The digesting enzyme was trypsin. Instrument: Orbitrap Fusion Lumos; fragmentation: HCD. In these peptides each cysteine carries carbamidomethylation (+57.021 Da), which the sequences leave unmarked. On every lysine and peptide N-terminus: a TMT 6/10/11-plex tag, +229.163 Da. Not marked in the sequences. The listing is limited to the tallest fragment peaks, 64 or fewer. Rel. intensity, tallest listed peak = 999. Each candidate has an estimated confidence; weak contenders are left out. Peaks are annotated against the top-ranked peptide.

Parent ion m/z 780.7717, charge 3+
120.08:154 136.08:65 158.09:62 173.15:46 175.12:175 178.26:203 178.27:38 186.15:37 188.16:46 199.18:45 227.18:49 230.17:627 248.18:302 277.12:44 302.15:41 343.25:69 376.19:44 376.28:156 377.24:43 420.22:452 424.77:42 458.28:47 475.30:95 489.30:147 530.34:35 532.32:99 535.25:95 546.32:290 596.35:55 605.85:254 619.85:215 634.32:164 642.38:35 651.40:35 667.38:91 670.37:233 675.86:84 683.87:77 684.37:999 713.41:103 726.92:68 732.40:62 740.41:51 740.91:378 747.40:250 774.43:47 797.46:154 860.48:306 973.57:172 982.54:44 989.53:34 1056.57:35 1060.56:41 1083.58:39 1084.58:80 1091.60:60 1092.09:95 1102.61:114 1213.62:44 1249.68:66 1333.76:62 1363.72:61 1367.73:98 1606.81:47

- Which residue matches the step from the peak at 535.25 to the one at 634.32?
  That is a gap of 99.07, so it matches valine (V) (residue mass 99.07).

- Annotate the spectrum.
  y1+	175.12
y4+	420.22
y5+	535.25
y6+	634.32
y7+	747.40
y8+	860.48
y9+	973.57
y10+	1102.61
y11+	1249.68
y12+	1363.72
y14+	1606.81
y15++	982.54
b1+	377.24
b3++	424.77
b4++	489.30
b5++	546.32
b6++	619.85
b7+	1367.73
b7++	684.37
b8++	740.91
b9++	797.46
y1-NH3+	158.09
y3-NH3+	302.15
b7-NH3++	675.86
b8-NH3++	732.40
internal-II-CO	199.18
internal-II	227.18
internal-FE	277.12
imm F	120.08
tag ion	230.17

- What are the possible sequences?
  FKNENFEIIIVDTSGR (0.99)